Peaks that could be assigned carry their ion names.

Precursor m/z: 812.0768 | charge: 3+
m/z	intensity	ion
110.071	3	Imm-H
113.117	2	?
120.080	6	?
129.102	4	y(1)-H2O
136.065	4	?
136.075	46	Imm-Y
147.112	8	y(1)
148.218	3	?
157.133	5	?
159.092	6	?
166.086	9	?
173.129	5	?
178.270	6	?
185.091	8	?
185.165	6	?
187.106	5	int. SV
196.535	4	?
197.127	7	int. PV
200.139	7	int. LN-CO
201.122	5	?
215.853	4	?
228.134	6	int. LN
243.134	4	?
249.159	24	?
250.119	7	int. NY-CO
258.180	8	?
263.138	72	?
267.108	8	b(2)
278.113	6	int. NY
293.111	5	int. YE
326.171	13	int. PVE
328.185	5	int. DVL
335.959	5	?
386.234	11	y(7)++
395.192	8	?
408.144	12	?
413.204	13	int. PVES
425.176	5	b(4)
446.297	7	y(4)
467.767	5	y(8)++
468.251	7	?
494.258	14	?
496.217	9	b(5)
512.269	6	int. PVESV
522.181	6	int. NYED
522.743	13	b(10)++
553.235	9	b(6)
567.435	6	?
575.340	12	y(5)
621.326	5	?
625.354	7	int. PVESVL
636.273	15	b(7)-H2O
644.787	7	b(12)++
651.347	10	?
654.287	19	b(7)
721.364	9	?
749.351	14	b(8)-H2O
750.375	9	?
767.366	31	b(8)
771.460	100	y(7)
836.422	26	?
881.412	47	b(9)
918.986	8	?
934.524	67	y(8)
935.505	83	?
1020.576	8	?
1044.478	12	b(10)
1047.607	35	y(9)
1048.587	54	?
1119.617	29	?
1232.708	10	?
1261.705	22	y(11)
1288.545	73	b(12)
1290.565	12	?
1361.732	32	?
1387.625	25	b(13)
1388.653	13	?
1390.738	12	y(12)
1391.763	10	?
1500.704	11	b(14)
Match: HEASAGTLNYEDVLYPVESVLK [almost certain, 99%]
Modifications: none; Monoisotopic mass: 2433.2064 Da; Precursor error: +0.9 ppm; Explained intensity: 57%; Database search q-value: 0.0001; Protein match: Type II NADH:quinone oxidoreductase (SAV0941, Q99VE0); Protein positions: 51-72; Organism: Staphylococcus aureus; Observed mass: 2433.209 Da; Cleavage: one end was not made by the enzyme

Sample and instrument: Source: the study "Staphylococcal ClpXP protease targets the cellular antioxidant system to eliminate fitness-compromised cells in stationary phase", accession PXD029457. The analysed material came from Staphylococcus aureus. Proteins were subjected to digestion with trypsin. The spectra were recorded on Orbitrap Fusion Lumos.